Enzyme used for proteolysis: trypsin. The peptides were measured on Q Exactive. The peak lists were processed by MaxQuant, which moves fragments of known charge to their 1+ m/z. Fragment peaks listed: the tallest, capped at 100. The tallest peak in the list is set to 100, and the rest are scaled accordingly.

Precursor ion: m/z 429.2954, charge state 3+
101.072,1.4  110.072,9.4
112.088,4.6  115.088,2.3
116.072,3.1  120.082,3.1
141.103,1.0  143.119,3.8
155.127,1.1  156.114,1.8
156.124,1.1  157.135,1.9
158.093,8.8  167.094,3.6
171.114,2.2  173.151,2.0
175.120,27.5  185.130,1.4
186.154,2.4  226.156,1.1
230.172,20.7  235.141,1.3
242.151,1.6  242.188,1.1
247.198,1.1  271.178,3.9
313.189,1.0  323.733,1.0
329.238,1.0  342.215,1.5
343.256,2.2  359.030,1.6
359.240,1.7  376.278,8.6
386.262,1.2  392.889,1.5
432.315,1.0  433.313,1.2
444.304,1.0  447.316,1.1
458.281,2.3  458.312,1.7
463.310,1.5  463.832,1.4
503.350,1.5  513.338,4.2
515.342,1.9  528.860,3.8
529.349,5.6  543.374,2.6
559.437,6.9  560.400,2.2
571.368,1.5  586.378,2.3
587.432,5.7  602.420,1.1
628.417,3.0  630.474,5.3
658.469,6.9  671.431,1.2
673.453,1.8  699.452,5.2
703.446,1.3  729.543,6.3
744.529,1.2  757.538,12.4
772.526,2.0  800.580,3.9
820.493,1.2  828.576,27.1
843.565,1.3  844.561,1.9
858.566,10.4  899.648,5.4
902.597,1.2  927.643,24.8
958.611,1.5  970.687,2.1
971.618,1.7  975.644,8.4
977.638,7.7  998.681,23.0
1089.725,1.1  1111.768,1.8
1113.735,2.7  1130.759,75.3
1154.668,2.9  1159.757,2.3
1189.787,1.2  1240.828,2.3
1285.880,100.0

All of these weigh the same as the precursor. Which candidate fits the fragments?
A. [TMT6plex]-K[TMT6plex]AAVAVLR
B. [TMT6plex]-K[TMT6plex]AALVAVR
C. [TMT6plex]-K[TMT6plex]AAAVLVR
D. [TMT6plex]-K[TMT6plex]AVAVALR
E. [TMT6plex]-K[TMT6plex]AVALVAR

D, [TMT6plex]-K[TMT6plex]AVAVALR. Totals of matched b and y ions: 9 for A, 6 for B, 6 for C, 13 for D and 10 for E.

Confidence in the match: firm
Identified fragments:
m/z 1285.880: p
m/z 175.120: y1
m/z 828.576: b4
m/z 927.643: b5
m/z 998.681: b6
m/z 230.172: cleaved tag
m/z 757.538: b3
m/z 158.093: y1-NH3
m/z 559.437: a1
m/z 658.469: b2
m/z 729.543: a3
m/z 587.432: b1
m/z 529.349: y5
m/z 899.648: a5
m/z 630.474: a2
m/z 699.452: y7
m/z 112.088: imm(R-NH3)
m/z 800.580: a4
m/z 271.178: y2-NH3
m/z 628.417: y6
m/z 970.687: a6
m/z 1111.768: b7
m/z 458.312: y4
m/z 359.240: y3
m/z 242.151: int(AVA)
m/z 342.215: y3-NH3